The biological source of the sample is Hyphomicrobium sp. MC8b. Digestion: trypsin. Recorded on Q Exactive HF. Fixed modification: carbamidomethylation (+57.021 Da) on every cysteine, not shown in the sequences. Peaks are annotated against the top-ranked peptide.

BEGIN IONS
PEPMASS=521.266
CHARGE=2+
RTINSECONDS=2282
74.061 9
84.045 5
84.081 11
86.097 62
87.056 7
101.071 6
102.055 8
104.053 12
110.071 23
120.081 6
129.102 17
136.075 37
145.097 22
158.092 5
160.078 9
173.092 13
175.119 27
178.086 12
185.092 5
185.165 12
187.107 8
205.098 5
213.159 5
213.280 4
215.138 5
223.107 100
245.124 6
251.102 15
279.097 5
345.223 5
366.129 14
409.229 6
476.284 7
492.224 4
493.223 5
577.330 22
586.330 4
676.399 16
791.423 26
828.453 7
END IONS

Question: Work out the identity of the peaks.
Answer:
- 175.119: y1 +R
- 476.284: y4 +TLS
- 577.330: y5 +T
- 676.399: y6 +V
- 791.423: y7 +D
- 251.102: b2 +SY
- 366.129: b3 +D
- 158.092: y1-NH3
- 245.124: y2-NH3
- 223.107: a2
- 215.138: internal TL
- 279.097: internal YD
- 74.061: immonium T
- 86.097: immonium L/I
- 136.075: immonium Y

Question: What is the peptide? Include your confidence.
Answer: SYDVTTLSR (prob. 99%)

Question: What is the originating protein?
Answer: Sulfite reductase [NADPH] flavoprotein alpha-component (SAMN04488557_3865, A0A1I7NW55, Hyphomicrobium facile), residues 314 to 322 (shared; other genes: 1).

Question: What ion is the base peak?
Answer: Ion a2 is the peak at m/z 223.107: the first 2 residues (SY), charge 1+, minus CO.

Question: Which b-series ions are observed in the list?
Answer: b2 and b3.

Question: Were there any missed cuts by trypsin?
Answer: Zero missed sites.